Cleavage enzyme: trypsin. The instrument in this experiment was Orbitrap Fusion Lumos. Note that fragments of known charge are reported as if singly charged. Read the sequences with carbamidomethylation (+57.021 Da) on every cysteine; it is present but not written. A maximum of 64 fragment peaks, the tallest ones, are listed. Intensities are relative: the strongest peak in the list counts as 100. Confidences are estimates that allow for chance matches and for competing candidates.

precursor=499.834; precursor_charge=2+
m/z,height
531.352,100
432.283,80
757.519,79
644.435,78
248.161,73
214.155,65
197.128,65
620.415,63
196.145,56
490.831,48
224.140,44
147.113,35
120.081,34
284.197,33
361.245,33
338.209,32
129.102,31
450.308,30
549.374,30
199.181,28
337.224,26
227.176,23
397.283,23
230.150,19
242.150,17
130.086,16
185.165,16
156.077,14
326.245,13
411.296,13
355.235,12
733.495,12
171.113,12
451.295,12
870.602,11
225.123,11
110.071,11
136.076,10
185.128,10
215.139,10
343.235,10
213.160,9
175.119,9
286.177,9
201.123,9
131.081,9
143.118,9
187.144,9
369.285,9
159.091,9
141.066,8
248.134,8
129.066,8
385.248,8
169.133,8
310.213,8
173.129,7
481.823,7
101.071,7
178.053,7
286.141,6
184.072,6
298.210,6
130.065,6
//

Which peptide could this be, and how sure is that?
QLLLVALTK
Assignment confidence: 99%

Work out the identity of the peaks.
101.071	a1
129.102	y1-H2O
130.086	y1-NH3
143.118	internal-VA-CO
147.113	y1
171.113	internal-VA
185.128	internal-AL
185.165	internal-LV-CO
187.144	internal-LT-CO
197.128	internal-LT-H2O
199.181	internal-LL-CO
213.160	internal-LV
214.155	a2
215.139	internal-LT
224.140	b2-H2O
225.123	b2-NH3
227.176	internal-LL
230.150	y2-H2O
242.150	b2
248.161	y2
284.197	internal-LVA
286.177	internal-ALT
326.245	internal-LLV
337.224	b3-H2O
338.209	b3-NH3
343.235	y3-H2O
355.235	b3
361.245	y3
385.248	internal-VALT
397.283	internal-LLVA
432.283	y4
450.308	b4-H2O
451.295	b4-NH3
490.831	precursor-H2O++
531.352	y5
549.374	b5-H2O
620.415	b6-H2O
644.435	y6
733.495	b7-H2O
757.519	y7
870.602	y8

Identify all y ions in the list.
y1, y2, y3, y4, y5, y6, y7 and y8.

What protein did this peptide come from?
URB2 ribosome biogenesis 2 homolog (S. cerevisiae) (Urb2, E9Q7L1), residues 1051 to 1059.

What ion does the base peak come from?
m/z 531.352 represents y5, namely the last 5 residues (VALTK), charge 1+.